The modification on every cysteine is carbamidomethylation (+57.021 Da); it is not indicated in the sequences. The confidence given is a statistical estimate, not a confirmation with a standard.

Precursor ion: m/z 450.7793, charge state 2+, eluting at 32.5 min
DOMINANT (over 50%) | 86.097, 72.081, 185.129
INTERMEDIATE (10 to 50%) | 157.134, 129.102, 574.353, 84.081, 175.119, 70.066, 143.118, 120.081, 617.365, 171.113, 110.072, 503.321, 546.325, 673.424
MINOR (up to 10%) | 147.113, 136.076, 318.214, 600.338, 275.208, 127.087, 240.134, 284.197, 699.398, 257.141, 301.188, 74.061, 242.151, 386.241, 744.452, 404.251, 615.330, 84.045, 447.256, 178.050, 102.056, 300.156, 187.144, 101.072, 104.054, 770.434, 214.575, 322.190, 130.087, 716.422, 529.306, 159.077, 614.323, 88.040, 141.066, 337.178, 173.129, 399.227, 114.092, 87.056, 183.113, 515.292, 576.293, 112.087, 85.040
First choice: LAVAVEK(+43.01)K
Confidence: 85%
Runners-up: something unlisted [15%]
Mods: carbamylation on K7
Theoretical neutral mass: 899.5440 Da
Precursor error: +0.0 ppm
Share of listed intensity explained: 66%
Source protein: Superoxide dismutase (DPMN_013072, A0A9D4N6P8)
Protein's organism: Dreissena polymorpha
Ions assigned: 147.113 y1, 318.214 y2, 447.256 y3, 546.325 y4, 617.365 y5, 185.129 b2, 284.197 b3, 129.102 y1-H2O, 130.087 y1-NH3, 301.188 y2-NH3, 600.338 y5-NH3, 699.398 y6-NH3, 770.434 y7-NH3, 157.134 a2, 143.118 internal AV-CO, 171.113 internal AV, 242.151 internal AVA, 300.156 internal AVE, 72.081 immonium V, 84.045 immonium E-H2O, 84.081 immonium K-NH3, 86.097 immonium L/I, 102.056 immonium E

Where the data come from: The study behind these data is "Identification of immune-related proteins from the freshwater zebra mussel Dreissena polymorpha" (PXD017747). Sample species: Dreissena polymorpha. The proteins underwent trypsin digestion. Tandem mass spectra were obtained on Q Exactive HF.